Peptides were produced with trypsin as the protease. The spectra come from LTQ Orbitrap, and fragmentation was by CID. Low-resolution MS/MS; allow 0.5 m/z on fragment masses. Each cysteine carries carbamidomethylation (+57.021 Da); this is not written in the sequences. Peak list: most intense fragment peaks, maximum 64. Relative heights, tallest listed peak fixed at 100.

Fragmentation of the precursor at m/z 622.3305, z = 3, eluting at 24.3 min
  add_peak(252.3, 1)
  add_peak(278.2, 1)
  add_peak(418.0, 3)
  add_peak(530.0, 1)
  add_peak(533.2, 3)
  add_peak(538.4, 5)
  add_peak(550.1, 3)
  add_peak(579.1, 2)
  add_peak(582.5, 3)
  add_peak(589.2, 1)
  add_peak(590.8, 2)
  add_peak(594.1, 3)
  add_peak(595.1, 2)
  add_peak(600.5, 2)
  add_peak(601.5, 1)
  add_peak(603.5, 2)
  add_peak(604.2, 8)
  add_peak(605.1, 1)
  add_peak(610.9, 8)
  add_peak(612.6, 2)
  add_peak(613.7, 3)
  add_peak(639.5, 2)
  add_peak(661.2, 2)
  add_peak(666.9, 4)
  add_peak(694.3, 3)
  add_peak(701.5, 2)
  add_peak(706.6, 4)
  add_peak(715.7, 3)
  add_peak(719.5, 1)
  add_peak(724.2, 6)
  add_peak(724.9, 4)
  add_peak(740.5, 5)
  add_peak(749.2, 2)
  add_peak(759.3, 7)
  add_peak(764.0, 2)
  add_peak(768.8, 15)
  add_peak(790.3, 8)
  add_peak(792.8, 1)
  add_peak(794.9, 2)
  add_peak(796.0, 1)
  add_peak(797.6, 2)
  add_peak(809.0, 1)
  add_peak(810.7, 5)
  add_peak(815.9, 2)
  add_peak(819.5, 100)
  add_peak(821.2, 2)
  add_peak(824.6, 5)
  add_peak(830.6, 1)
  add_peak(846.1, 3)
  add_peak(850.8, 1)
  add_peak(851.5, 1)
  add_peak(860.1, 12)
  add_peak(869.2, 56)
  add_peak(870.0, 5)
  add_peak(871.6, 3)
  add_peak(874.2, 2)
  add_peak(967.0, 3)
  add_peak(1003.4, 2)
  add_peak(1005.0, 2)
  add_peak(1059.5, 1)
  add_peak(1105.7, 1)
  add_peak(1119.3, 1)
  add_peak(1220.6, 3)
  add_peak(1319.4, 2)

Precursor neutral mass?
Subtract 1.00728 from the m/z and multiply the result by 3: 1863.970 Da.

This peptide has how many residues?
The peptide is 17 residues long.

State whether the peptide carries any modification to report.
No modifications to list.

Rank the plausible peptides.
KVTGFSLRADQEDSLAK (almost certain, 99%)

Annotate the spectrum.
- 819.5: y15²⁺
- 869.2: y16²⁺
- 768.8: y14²⁺
- 860.1: b16²⁺ or y16-H2O²⁺
- 790.3: y7
- 724.2: b13²⁺
- 538.4: b10²⁺
- 824.6: b15²⁺
- 740.5: y13²⁺
- 418.0: y4